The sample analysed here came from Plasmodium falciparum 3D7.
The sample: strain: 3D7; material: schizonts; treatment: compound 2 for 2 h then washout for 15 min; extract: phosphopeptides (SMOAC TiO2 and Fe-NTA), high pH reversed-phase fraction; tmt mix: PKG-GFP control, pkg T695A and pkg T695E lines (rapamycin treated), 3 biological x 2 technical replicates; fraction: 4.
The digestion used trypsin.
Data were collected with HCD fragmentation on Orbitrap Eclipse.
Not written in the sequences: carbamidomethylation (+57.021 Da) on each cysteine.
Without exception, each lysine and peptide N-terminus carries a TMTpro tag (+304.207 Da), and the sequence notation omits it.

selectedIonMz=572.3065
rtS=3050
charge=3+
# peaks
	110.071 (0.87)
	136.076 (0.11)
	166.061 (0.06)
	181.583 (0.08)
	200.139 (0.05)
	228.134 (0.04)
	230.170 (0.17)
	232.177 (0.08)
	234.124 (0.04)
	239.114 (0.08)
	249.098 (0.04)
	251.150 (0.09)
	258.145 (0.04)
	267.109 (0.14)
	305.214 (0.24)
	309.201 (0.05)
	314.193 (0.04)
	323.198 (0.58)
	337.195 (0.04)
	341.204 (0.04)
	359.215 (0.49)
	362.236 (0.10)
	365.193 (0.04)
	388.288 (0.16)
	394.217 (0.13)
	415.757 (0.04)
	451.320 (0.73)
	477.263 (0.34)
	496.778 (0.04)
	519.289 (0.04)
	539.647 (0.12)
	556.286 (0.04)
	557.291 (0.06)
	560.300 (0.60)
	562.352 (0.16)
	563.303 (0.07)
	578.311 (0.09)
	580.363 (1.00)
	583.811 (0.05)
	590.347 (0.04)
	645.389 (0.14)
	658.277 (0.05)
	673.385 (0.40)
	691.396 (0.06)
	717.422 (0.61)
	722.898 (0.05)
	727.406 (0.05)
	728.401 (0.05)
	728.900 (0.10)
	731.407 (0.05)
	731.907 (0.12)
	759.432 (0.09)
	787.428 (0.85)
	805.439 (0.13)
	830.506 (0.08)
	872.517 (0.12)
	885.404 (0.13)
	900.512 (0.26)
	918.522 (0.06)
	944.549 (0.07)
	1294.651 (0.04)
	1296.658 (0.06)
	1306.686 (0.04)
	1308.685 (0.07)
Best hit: GDT[Phospho]INIHEK
Estimated probability: 99%
PTMs: phosphorylation on T3
Calculated monoisotopic mass: 1713.8948 Da
Species: Plasmodium falciparum
Neutral mass: 1713.898 Da
Peak identities: 580.36 (y2); 110.07 (imm(H)); 787.43 (b5-H3PO4); 451.32 (y1); 717.42 (y3); 560.30 (b3-H3PO4); 359.22 (y3 2+); 673.39 (b4-H3PO4); 477.26 (b2); 900.51 (b6-H3PO4); 305.21 (whole tag); 562.35 (y2-H2O); 267.11 (internal HE); 885.40 (b5); 539.65 (parent-H3PO4 3+); 362.24 (b1); 251.15 (internal IH); 830.51 (y4); 239.11 (internal HE-CO); 944.55 (y5); 200.14 (internal IN-CO); 658.28 (b3); 583.81 (b8-H3PO4 2+); 519.29 (b7-H3PO4 2+); 249.10 (internal HE-H2O); 228.13 (internal IN); 415.76 (y4 2+); 365.19 (internal NIH)